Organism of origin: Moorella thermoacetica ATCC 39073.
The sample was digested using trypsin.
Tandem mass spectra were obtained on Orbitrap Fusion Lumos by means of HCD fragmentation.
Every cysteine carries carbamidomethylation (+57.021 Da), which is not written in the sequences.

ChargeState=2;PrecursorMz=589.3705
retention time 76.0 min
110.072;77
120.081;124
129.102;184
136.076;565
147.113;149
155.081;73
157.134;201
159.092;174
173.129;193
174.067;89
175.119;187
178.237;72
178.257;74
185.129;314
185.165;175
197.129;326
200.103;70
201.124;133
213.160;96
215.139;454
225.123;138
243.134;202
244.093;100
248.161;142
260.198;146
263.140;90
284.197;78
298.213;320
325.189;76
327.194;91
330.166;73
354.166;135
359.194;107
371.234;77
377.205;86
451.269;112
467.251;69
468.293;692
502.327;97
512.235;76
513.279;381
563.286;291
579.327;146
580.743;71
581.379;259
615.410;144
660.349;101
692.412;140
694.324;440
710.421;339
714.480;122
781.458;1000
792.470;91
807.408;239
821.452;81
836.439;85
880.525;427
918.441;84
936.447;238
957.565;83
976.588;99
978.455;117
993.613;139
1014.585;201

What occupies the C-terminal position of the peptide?
That is arginine (R).

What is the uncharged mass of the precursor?
The m/z less the proton mass (1.00728), all multiplied by 2, is 1176.726 Da.

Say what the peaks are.
175.119,y1
468.293,y4
581.379,y5
710.421,y6
781.458,y7
880.525,y8
993.613,y9
185.129,b2
298.213,b3
451.269,y4-NH3
692.412,y6-H2O
976.588,y9-NH3
157.134,a2
284.197,int. ALV

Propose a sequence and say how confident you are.
1) LALVAELPPVR, secure
Probable co-eluting peptide: ELEIMWETK, charge 2, m/z 589.79; its peaks: y1 147.113, b2 243.134, y2 248.161, y3 377.205, y4 563.286, y5 694.324, y6 807.408, y7 936.447